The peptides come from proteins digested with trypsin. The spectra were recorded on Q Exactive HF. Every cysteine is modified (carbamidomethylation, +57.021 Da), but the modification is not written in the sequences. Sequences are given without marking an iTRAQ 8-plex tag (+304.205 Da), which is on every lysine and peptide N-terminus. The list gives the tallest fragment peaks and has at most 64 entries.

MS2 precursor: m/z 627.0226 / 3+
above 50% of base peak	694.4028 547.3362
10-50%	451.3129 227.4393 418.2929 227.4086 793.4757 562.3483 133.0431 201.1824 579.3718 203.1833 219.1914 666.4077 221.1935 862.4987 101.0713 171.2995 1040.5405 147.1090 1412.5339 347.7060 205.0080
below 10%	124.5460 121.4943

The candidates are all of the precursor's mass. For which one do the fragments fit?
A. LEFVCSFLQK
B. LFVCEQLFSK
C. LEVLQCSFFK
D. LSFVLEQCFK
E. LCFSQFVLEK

A, LEFVCSFLQK. Matched b and y fragment ions: 7 for A, 2 for B, 3 for C, 2 for D and 2 for E.

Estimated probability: 99%
Assignments:
* 101.0713 = immonium Q
* 133.0431 = immonium C(cam)
* 418.2929 = b1
* 451.3129 = y1
* 547.3362 = b2
* 562.3483 = y2-NH3
* 579.3718 = y2
* 666.4077 = a3
* 694.4028 = b3
* 793.4757 = b4
* 1040.5405 = b6